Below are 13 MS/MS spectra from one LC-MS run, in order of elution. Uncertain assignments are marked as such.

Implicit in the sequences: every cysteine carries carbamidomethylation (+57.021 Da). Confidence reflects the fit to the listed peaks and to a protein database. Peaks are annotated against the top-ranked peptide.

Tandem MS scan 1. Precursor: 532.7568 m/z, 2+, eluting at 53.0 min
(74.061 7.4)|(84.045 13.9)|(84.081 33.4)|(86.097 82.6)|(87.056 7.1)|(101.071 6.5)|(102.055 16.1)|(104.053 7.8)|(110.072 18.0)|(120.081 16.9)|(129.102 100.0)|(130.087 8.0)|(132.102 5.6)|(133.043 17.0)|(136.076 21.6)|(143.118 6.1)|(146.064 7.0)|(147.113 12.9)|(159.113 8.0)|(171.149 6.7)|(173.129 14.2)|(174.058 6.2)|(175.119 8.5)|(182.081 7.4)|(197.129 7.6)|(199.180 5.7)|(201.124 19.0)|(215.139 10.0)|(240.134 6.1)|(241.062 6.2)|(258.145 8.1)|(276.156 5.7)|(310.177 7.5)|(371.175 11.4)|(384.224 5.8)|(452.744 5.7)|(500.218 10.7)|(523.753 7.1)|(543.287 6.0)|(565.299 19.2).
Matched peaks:
y(1): 182.081
y(2): 310.177
y(5): 565.299
y(8) 2+: 452.744
b(3): 371.175
b(4): 500.218
a(1): 133.043
precursor-H2O 2+: 523.753
int PGTK: 384.224
imm(T): 74.061
imm(E-H2O): 84.045
imm(K-NH3): 84.081
imm(L/I): 86.097
imm(E): 102.055
imm(Y): 136.076
Matches:
- CPLEPGTKY, probability 75%

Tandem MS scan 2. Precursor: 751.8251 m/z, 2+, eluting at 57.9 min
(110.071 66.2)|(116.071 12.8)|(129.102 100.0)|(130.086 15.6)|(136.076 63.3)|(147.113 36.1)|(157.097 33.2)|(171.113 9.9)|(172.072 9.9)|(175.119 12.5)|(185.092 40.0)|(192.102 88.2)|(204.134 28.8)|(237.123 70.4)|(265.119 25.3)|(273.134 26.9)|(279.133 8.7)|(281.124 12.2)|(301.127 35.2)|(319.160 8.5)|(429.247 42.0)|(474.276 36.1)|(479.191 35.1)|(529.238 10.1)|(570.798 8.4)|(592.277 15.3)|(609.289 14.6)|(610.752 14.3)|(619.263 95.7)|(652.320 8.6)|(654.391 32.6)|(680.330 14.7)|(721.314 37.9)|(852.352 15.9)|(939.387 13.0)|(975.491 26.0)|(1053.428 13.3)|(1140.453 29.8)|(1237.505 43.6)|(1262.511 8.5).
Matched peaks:
y(1): 147.113
y(2): 204.134
y(3): 319.160
y(4): 479.191
y(5): 592.277
y(6): 721.314
y(7): 852.352
y(8): 939.387
y(9): 1053.428
y(10): 1140.453
y(11): 1237.505
y(11) 2+: 619.263
b(2): 265.119
y(1)-H2O: 129.102
y(1)-NH3: 130.086
y(11)-NH3 2+: 610.752
a(2): 237.123
int PS-CO: 157.097
int PS: 185.092
imm(Y): 136.076
Matches:
- YTPSNSMELCDGK as its M+1 isotope, probability 90%
Matched intensity: 60%

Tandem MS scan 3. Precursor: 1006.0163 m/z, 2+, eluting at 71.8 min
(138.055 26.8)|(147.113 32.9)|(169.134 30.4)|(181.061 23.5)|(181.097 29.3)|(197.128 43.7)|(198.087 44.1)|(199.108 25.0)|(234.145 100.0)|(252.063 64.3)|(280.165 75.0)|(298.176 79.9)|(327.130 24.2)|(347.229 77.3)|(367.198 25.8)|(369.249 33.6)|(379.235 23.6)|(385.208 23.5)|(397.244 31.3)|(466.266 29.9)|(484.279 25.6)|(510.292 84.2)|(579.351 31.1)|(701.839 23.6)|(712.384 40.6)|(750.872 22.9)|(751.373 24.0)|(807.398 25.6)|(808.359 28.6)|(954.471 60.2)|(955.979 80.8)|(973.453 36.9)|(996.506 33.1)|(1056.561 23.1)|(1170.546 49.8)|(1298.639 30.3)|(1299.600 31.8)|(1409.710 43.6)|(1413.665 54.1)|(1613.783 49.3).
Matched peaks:
y(1): 147.113
y(2): 234.145
y(3): 347.229
y(4): 510.292
y(8): 954.471
y(10): 1170.546
y(11): 1298.639
y(12): 1413.665
y(14): 1613.783
y(14) 2+: 807.398
y(17) 2+: 955.979
b(2): 197.128
b(3): 298.176
b(4): 397.244
b(5): 484.279
b(7): 712.384
b(10): 1056.561
b(14) 2+: 750.872
b(3)-H2O: 280.165
b(4)-H2O: 379.235
b(5)-H2O: 466.266
b(6)-H2O: 579.351
a(2): 169.134
a(4): 369.249
precursor-H2O 2+: 996.506
int PT-H2O: 181.097
int PT: 199.108
int PTVS: 385.208
b(14) 2+ 13C: 751.373
Matches:
- VPTVSIDKTDGCQVYLSK as its M+1 isotope, probability 99%
Matched intensity: 77%

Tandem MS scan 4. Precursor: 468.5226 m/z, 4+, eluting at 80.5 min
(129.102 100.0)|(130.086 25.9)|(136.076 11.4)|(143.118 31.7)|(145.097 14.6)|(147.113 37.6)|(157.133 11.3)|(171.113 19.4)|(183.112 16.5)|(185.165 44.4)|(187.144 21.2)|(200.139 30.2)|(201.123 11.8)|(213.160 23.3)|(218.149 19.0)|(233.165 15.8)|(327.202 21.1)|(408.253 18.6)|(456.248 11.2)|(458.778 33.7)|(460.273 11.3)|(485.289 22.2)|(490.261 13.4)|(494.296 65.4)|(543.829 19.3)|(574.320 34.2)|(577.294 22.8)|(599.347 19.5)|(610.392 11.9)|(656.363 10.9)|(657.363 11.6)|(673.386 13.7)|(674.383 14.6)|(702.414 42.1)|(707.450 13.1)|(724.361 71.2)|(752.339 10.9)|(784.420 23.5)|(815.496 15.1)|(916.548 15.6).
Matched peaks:
y(1): 147.113
y(2): 218.149
y(5): 574.320
y(6): 702.414
y(7): 815.496
y(7) 2+: 408.253
y(8): 916.548
y(8) 2+: 458.778
y(9) 2+: 494.296
y(10) 2+: 543.829
b(6): 656.363
b(7): 784.420
y(1)-H2O: 129.102
y(1)-NH3: 130.086
y(2)-H2O: 200.139
y(2)-NH3: 201.123
y(9)-H2O 2+: 485.289
y(11)-NH3 2+: 599.347
int GL-CO: 143.118
int GL: 171.113
b(6) 13C: 657.363
Matches:
- VKGLEEQVATLKDQLAK as its M+1 isotope, probability 99%
Matched intensity: 62%

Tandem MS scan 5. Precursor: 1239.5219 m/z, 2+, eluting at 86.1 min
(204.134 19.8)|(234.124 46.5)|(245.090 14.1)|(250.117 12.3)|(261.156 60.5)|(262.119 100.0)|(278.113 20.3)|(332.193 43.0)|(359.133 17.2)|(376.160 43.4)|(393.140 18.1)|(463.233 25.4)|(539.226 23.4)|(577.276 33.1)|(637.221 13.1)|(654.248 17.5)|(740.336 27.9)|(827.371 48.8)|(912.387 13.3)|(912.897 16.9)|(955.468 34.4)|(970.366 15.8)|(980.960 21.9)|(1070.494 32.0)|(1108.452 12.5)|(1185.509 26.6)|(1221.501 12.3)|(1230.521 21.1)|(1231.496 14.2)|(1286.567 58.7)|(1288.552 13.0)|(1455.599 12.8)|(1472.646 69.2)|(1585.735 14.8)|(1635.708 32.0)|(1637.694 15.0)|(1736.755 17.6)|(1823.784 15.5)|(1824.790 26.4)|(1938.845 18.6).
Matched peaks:
y(2): 204.134
y(3): 261.156
y(4): 332.193
y(5): 463.233
y(6): 577.276
y(7): 740.336
y(8): 827.371
y(9): 955.468
y(10): 1070.494
y(11): 1185.509
y(12): 1286.567
y(13): 1472.646
y(14): 1635.708
y(15): 1736.755
y(16): 1823.784
y(16) 2+: 912.387
y(19) 2+: 1108.452
b(2): 262.119
b(3): 376.160
b(4): 539.226
b(5): 654.248
b(2)-NH3: 245.090
b(3)-NH3: 359.133
b(5)-NH3: 637.221
a(2): 234.124
precursor-NH3 2+: 1230.521
int NY-CO: 250.117
int NY: 278.113
int NYD: 393.140
y(16) 13C: 1824.790
Matches:
- NFNYDSTYWTDDKSYNMAGGK as its M+1 isotope, probability 99%
Matched intensity: 86%

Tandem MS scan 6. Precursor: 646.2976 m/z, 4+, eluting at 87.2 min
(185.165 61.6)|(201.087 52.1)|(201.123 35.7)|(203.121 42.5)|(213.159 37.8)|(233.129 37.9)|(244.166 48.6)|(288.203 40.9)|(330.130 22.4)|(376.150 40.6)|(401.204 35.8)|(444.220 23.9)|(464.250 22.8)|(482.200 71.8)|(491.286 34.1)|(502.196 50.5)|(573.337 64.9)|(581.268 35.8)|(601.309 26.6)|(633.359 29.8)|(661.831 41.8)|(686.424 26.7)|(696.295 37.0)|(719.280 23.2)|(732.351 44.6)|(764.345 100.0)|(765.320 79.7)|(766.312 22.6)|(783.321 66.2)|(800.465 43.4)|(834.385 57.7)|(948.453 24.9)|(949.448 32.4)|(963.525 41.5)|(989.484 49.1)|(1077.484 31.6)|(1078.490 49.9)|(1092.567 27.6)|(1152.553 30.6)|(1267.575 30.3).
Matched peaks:
y(2): 244.166
y(4): 464.250
y(5): 601.309
y(6): 732.351
y(9): 989.484
y(10): 1152.553
y(11): 1267.575
y(13) 2+: 764.345
b(5): 482.200
b(6): 581.268
b(7): 696.295
b(8): 783.321
y(15)-H2O 2+: 834.385
b(8)-H2O: 765.320
int SL: 201.123
int PYD: 376.150
Matches:
- HSAGEVDSLGTPYDYGSIMHYGPK as its M+1 isotope, probability 99%
Matched intensity: 46%

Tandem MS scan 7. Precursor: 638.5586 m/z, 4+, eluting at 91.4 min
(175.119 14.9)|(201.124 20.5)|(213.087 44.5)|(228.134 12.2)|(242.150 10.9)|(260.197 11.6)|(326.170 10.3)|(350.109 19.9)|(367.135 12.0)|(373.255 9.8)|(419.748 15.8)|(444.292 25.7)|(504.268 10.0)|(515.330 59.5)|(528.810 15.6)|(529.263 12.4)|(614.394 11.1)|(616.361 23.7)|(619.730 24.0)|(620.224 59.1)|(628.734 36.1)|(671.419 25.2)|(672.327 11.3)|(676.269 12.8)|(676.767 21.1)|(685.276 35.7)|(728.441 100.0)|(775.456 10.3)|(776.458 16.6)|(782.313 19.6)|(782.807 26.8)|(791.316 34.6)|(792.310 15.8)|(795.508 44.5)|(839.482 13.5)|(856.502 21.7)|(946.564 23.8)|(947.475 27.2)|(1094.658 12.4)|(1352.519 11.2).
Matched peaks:
y(1): 175.119
y(3): 373.255
y(4): 444.292
y(5): 515.330
y(6): 614.394
y(7): 671.419
y(8): 728.441
y(9): 856.502
b(10) 2+: 628.734
b(11) 2+: 685.276
b(13) 2+: 791.316
b(10)-H2O 2+: 619.730
b(10)-NH3 2+: 620.224
b(11)-NH3: 1352.519
b(11)-H2O 2+: 676.269
b(11)-NH3 2+: 676.767
b(13)-H2O 2+: 782.313
b(13)-NH3 2+: 782.807
int PD: 213.087
int GVA: 228.134
int IQ: 242.150
int DLP: 326.170
Matches:
- QEFTHHMDDDLPDIQGGVAAVVR as its M+1 isotope, probability 99%
Matched intensity: 66%

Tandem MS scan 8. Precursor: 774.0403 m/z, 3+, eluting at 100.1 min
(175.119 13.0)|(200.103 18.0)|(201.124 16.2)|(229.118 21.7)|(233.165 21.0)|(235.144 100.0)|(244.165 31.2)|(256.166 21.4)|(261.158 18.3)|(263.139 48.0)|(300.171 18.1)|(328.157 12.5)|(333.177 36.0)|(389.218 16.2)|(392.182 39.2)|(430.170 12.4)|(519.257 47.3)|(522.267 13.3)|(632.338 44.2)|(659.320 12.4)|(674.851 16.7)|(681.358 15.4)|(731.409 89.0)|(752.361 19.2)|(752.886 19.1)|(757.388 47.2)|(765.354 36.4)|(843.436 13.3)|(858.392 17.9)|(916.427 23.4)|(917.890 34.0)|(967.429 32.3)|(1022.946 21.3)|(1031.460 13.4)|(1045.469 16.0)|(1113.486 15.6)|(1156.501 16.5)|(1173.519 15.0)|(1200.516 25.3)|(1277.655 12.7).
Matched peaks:
y(2): 261.158
y(4): 522.267
y(5): 659.320
y(8): 916.427
y(9): 1045.469
y(10): 1173.519
y(13) 2+: 765.354
y(14) 2+: 858.392
b(2): 263.139
b(3): 392.182
y(10)-NH3: 1156.501
a(2): 235.144
int WEN: 430.170
Matches:
- YVEVLWENIQEGEAHNFNK as its M+1 isotope, probability 99%
Matched intensity: 35%

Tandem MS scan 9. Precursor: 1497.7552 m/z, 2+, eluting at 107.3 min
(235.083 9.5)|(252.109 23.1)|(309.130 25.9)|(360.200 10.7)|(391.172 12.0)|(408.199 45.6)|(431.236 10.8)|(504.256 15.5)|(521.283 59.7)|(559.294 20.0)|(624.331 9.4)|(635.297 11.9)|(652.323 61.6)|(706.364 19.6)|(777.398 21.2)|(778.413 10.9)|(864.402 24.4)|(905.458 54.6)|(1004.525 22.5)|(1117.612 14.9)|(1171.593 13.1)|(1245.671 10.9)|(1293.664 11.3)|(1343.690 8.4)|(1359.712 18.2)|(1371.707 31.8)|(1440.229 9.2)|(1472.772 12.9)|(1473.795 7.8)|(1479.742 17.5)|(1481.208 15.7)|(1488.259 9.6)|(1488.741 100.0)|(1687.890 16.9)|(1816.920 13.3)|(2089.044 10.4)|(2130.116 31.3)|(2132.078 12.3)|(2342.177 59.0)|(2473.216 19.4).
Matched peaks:
y(3): 360.200
y(4): 431.236
y(6): 559.294
y(7): 706.364
y(8): 777.398
y(10): 905.458
y(11): 1004.525
y(12): 1117.612
y(13): 1245.671
y(14): 1359.712
y(17): 1687.890
y(18): 1816.920
y(21): 2130.116
y(23): 2342.177
y(23) 2+: 1171.593
y(24): 2473.216
y(25) 2+: 1293.664
y(27) 2+: 1371.707
y(28) 2+: 1440.229
b(2): 252.109
b(3): 309.130
b(4): 408.199
b(5): 521.283
b(6): 652.323
b(8): 864.402
b(19): 2089.044
y(16)-H2O 2+: 778.413
b(2)-NH3: 235.083
b(4)-NH3: 391.172
b(5)-NH3: 504.256
b(6)-NH3: 635.297
a(6): 624.331
precursor-H2O 2+: 1488.259
precursor-NH3 2+: 1488.741
Matches:
- NHGVIMPDANKENTINQLVGAAFGAAGQR as its M+1 isotope, probability 99%
Matched intensity: 92%

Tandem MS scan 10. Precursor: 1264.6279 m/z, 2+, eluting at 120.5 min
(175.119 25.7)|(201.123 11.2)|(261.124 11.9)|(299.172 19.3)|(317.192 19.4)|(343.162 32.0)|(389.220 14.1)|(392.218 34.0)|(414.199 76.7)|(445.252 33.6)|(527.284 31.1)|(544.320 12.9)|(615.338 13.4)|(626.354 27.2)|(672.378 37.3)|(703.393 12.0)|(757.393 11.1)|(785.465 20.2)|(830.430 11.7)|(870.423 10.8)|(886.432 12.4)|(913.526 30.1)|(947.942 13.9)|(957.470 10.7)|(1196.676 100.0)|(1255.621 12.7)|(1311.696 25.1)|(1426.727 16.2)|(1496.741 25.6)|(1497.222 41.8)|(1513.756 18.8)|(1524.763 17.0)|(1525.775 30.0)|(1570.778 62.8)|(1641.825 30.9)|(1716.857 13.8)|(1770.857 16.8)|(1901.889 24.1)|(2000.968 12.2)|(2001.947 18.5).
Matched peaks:
y(1): 175.119
y(3): 317.192
y(4): 445.252
y(5): 544.320
y(7): 672.378
y(8): 785.465
y(9): 913.526
y(12): 1196.676
y(13): 1311.696
y(14): 1426.727
y(15): 1513.756
y(16): 1570.778
y(17): 1641.825
y(18): 1770.857
y(19): 1901.889
y(20): 2000.968
b(3): 343.162
b(4): 414.199
b(5): 527.284
b(6): 626.354
b(7): 757.393
b(8): 886.432
b(9): 957.470
y(15)-NH3: 1496.741
a(2): 201.123
precursor-NH3 2+: 1255.621
int LNA: 299.172
Matches:
- DLNAIVMEAGSDDPSVQLGAVQAAR as its M+1 isotope, probability 99%
Matched intensity: 76%

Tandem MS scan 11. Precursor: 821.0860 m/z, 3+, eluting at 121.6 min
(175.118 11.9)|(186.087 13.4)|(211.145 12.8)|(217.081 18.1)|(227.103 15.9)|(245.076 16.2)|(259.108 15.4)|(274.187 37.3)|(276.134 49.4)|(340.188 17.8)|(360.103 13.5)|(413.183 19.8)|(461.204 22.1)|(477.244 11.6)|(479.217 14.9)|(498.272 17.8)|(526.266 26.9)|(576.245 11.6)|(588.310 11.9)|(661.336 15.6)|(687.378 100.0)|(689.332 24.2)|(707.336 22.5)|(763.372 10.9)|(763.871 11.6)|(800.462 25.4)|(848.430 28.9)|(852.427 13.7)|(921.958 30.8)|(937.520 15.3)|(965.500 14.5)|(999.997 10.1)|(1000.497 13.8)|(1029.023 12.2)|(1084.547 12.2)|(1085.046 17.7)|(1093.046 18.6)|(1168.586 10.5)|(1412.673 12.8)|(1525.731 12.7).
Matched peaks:
y(1): 175.118
y(4): 477.244
y(6): 687.378
y(7): 800.462
y(8): 937.520
y(10): 1168.586
y(12): 1412.673
y(13): 1525.731
y(13) 2+: 763.372
y(15) 2+: 848.430
y(16) 2+: 921.958
y(18) 2+: 1029.023
y(19) 2+: 1093.046
b(2): 276.134
y(19)-NH3 2+: 1084.547
b(2)-NH3: 259.108
int LP: 211.145
int DE-CO: 217.081
int DE: 245.076
y(13) 2+ 13C: 763.871
y(19)-NH3 2+ 13C: 1085.046
Matches:
- FQQTLFGILDECAHLPLSSQR as its M+1 isotope, probability 99%
Matched intensity: 57%

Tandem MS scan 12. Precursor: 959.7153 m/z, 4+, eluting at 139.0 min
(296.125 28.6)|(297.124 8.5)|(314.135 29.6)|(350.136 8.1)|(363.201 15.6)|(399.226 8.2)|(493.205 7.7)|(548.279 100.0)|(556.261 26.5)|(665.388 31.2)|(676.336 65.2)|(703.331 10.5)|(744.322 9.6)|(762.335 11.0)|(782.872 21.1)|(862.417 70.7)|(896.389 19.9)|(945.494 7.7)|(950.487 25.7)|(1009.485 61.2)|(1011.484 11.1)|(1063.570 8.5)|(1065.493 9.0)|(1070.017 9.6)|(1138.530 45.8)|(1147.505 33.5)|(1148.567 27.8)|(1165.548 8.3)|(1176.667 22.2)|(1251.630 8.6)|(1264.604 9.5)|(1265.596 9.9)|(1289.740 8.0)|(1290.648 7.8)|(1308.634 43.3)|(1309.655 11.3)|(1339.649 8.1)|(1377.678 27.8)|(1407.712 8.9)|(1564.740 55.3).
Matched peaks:
y(3): 363.201
y(5): 548.279
y(6): 676.336
y(7): 862.417
y(8): 1009.485
y(9): 1138.530
y(13): 1564.740
y(13) 2+: 782.872
b(3): 350.136
b(7)-H2O: 762.335
b(19)-H2O 2+: 1070.017
b(24)-H2O 2+: 1339.649
int PES-H2O: 296.125
int PES: 314.135
int PESIE: 556.261
int PESIEF: 703.331
Matches:
- YADESITIPKPDYWGGYTVIPESIEFWQGQTSR as its M+2 isotope, probability 90%
Matched intensity: 60%

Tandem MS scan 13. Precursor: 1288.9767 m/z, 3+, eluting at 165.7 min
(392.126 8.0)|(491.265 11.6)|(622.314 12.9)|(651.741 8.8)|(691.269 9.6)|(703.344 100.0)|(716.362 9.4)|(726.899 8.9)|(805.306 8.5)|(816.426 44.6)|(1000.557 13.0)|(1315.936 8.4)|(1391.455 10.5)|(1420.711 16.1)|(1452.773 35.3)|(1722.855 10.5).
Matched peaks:
y(4): 491.265
y(6): 703.344
y(7): 816.426
y(9): 1000.557
y(13): 1452.773
y(13) 2+: 726.899
b(6)-H2O: 622.314
int PDNIYL: 716.362
Matches:
- SLPDNIYLVMSTLPGDEYECLPNLQAILPDACLK as its M+2 isotope, probability 60%

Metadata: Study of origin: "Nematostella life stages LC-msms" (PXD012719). Species: Nematostella vectensis. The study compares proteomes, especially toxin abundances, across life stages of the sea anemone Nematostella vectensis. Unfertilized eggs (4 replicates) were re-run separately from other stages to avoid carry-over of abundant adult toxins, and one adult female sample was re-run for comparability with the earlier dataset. The peptides result from digestion with trypsin. The peptide ions were fragmented by HCD; the mass spectrometer was Q Exactive.